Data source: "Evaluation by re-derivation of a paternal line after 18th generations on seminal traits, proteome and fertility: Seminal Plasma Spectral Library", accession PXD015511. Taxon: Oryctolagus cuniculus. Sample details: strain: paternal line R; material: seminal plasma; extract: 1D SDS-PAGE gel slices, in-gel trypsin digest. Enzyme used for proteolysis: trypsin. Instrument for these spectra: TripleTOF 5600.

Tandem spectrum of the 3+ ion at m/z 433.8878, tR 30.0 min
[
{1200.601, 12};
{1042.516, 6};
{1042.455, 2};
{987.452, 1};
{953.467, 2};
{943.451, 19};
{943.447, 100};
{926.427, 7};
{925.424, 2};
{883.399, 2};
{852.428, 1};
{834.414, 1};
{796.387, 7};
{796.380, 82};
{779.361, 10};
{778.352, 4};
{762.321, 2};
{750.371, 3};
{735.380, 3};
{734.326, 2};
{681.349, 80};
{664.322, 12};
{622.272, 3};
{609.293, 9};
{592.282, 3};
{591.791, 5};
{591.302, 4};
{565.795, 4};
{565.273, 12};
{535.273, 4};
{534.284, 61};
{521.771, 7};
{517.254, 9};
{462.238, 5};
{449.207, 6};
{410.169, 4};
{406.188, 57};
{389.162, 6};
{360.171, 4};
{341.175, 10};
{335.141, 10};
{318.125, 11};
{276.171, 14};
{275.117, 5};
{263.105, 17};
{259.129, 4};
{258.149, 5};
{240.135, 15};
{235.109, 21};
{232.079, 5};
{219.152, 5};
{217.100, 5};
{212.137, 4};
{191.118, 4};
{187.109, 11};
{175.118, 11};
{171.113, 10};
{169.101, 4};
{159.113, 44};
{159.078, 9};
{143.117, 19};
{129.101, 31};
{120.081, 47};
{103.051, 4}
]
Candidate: VASVFDFKAC[Carbamidomethyl]R
How sure: very strong
PTMs: carbamidomethylation on C10 | Calculated monoisotopic mass: 1298.6441 Da | Precursor mass error: -2.0 ppm | Intensity explained: 83% | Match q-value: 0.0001 | Source protein: Ectonucleoside triphosphate diphosphohydrolase 3 (ENTPD3, G1SZ11) | Position in protein: 338-348 | Species: Oryctolagus cuniculus | Measured neutral mass: 1298.642 Da
Annotated peaks: {"Imm-F": 120.081, "a2": 143.117, "int AS": 159.078, "int SV-CO": 159.113, "b2": 171.113, "y1": 175.118, "int SV": 187.109, "int FD-CO": 235.109, "b3-H2O": 240.135, "b3": 258.149, "y4-NH3 2+": 259.129, "int FD": 263.105, "int FK": 276.171, "y2-NH3": 318.125, "y5 2+": 341.175, "int KAC[Carbamidomethyl]": 360.171, "y3-NH3": 389.162, "y3": 406.188, "int FDF": 410.169, "int SVFD": 449.207, "int DFKA": 462.238, "y4-NH3": 517.254, "y8 2+": 521.771, "y4": 534.284, "y9 2+": 565.273, "y10-H2O 2+": 591.791, "y10-NH3 2+": 592.282, "y5-NH3": 664.322, "y5": 681.349, "y6-H2O": 778.352, "y6-NH3": 779.361, "y6": 796.380, "y7-H2O": 925.424, "y7-NH3": 926.427, "y7": 943.447, "y8": 1042.516, "y10": 1200.601}